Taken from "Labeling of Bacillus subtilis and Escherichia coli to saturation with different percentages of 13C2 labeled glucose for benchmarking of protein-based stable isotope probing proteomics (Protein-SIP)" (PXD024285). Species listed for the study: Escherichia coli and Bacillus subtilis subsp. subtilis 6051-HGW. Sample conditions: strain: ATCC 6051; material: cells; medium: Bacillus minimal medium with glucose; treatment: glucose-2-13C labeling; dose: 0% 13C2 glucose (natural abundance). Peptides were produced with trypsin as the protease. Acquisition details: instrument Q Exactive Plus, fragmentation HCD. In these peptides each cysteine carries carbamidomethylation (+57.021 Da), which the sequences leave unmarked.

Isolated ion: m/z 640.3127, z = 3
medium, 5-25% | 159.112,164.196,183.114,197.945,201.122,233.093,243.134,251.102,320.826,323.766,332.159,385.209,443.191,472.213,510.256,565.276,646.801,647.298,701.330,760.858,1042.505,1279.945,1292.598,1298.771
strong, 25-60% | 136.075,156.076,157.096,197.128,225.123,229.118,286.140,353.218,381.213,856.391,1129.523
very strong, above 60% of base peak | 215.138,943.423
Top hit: ELGVEVYSVSTDTHFVH
Confidence: 0.99
Modified residues: none
Monoisotopic mass: 1917.9109 Da
Bond coverage: 8 of 16
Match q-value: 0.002
Taxon: Bacillus subtilis
Cleavage: one end was not made by the enzyme
Residues the ladder does not order: E1-L2, G3-V4, E5-V6, T11-V16
Ion assignments: 215.138 a2; 943.423 y8; 156.076 y1; 136.075 Y immonium; 225.123 b2-18; 229.118 internal VE; 286.140 internal GVE; 1129.523 y10; 381.213 b4-18; 157.096 internal GV; 856.391 y7; 1042.505 y9; 647.298 y11(2+) 13C; 243.134 b2; 385.209 internal GVEV; 1292.598 y11; 201.122 internal VE-28; 646.801 y11(2+); 510.256 b5-18; 760.858 y13(2+); 251.102 internal YS; 565.276 y10(2+); 472.213 y8(2+); 233.093 internal YS-18